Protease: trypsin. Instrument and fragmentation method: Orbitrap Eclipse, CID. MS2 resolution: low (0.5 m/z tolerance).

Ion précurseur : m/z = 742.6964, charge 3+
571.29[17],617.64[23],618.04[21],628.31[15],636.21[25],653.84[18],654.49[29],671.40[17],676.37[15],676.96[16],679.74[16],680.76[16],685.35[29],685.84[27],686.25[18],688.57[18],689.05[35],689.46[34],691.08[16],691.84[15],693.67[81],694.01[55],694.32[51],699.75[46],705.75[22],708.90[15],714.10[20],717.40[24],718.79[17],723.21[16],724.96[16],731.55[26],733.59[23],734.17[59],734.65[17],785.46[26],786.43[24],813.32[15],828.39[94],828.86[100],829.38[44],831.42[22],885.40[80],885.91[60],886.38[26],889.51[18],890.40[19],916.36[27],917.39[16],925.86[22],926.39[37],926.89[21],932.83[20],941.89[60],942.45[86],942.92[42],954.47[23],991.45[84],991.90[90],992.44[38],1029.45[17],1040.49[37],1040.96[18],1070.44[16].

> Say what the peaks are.
571.29  b(5)
676.37  y(6)
693.67  y(12)^2+ or y(19)^3+
813.32  y(7)
828.86  y(15)^2+
885.40  y(16)^2+
916.36  y(8)
917.39  y(8) 13C
941.89  y(17)^2+
954.47  b(17)^2+
991.90  y(18)^2+
1029.45  y(9)
1040.49  b(19)^2+ or y(19)^2+

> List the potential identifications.
FPVLNPATEEVICHVEEGDK
Confidence in the match: 99%

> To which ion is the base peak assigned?
m/z 828.86 is labelled y(15)^2+, which refers to the last 15 residues (PATEEVICHVEEGDK), charge 2+.

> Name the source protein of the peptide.
Aldehyde dehydrogenase 1A1 (Aldh1a1, P24549), residues 38 to 57; it is shared, with other genes numbering 1.

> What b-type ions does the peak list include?
b5 and b17.

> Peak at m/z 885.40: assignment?
Ion y(16)^2+ is the peak at m/z 885.40: the last 16 residues (NPATEEVICHVEEGDK), charge 2+.